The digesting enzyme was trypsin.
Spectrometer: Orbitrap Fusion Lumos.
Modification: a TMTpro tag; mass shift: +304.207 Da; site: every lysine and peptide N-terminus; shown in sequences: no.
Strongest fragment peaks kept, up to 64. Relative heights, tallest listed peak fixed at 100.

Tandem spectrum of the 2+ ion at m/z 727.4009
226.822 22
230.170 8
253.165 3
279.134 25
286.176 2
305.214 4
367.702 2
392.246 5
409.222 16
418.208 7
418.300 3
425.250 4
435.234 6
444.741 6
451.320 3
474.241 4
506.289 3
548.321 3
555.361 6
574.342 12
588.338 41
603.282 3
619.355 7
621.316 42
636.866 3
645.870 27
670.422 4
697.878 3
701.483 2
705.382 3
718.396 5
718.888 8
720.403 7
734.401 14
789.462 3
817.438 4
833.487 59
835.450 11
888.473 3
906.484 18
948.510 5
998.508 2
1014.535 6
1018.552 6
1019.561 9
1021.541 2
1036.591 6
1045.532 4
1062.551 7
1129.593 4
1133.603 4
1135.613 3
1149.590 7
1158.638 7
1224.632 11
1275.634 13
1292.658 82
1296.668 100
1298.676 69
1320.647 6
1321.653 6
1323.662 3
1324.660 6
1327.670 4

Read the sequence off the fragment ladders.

The precursor's neutral mass is 1452.787 Da, given m/z 727.4009 and charge 2+.

The y series is read from the C-terminus and starts from water plus a proton (19.018):
y2 279.134: +260.116 = a mass that would fit L/I + M(+15.99), or P + Y
y3 435.234: +156.100 = R
y4 548.321: +113.087 = L/I
y5 619.355: +71.034 = A
y6 720.403: +101.048 = T
y7 833.487: +113.084 = L/I
y8 948.510: +115.023 = D
y9 1062.551: +114.041 = N
From the last y ion to the intact peptide (MH+): 391.24 = S with the terminal +304.21

From the N-terminus, the b series, with one proton (1.007) as its origin:
b1 392.246: +391.239 = S with the terminal +304.21
b2 506.289: +114.043 = N
b3 621.316: +115.027 = D
b4 734.401: +113.085 = L/I
b5 835.450: +101.049 = T
b6 906.484: +71.034 = A
b7 1019.561: +113.077 = L/I
Interval from the last b ion to the full peptide (MH+ less H2O): 416.22 = a stretch of undetermined residues

From these steps alone: SNDLTALR[260.116 Da]. L stands for leucine or isoleucine, which have the same mass.

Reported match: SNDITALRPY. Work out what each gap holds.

Gap 260.116 -> PY (260.116)
Calculated mass 1452.790 Da; observed 1452.787 Da.

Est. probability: 0.99
Peak labels:
- y2+, 279.134
- int ITA, 286.176
- cleaved tag, 305.214
- b1+, 392.246
- y3-NH3+, 418.208
- y3+, 435.234
- b2+, 506.289
- y4+, 548.321
- b8++, 588.338
- y5+, 619.355
- b3+, 621.316
- b9++, 636.866
- p-H2O++, 718.396
- p-NH3++, 718.888
- y6+, 720.403
- b4+, 734.401
- b5-H2O+, 817.438
- y7+, 833.487
- b5+, 835.450
- b6-H2O+, 888.473
- b6+, 906.484
- y8+, 948.510
- b7+, 1019.561
- y9-NH3+, 1045.532
- y9+, 1062.551
- b8-NH3+, 1158.638